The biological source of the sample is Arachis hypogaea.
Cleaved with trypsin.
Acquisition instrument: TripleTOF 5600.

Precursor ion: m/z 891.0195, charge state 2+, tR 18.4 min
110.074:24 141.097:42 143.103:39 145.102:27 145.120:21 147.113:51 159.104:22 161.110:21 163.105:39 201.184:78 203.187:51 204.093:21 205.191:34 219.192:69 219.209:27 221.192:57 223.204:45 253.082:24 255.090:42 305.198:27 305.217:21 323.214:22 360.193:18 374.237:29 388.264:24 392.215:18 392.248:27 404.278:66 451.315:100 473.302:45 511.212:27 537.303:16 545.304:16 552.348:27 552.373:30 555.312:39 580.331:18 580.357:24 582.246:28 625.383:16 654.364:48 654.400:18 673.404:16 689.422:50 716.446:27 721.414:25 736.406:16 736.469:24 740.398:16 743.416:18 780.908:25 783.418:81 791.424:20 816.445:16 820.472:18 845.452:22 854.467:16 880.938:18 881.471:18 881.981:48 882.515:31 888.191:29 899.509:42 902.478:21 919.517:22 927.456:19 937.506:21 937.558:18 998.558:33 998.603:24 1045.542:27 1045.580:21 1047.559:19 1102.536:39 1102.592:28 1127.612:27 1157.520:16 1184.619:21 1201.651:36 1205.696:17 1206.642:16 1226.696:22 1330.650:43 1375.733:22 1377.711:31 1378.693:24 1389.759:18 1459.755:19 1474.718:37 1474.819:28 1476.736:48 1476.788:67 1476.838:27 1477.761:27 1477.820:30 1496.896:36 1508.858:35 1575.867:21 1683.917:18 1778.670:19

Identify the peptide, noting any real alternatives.
[+304.2054]-SYVEVYGVEK[+304.2054]
Match probability: 99%
Also possible: none close

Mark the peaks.
mz,ion
392.248,b(1)
451.315,y(1)
537.303,b(2)-H2O
555.312,b(2)
580.357,y(2)
654.364,b(3)
783.418,b(4)
881.981,parent-H2O++
899.509,y(5)
1045.542,b(6)
1102.592,b(7)
1127.612,y(7)
1201.651,b(8)
1226.696,y(8)
1389.759,y(9)

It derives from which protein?
Uncharacterized protein (Ahy_B03g061946, A0A444ZST8), residues 322 to 331.

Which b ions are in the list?
b1, b2, b3, b4, b6, b7 and b8.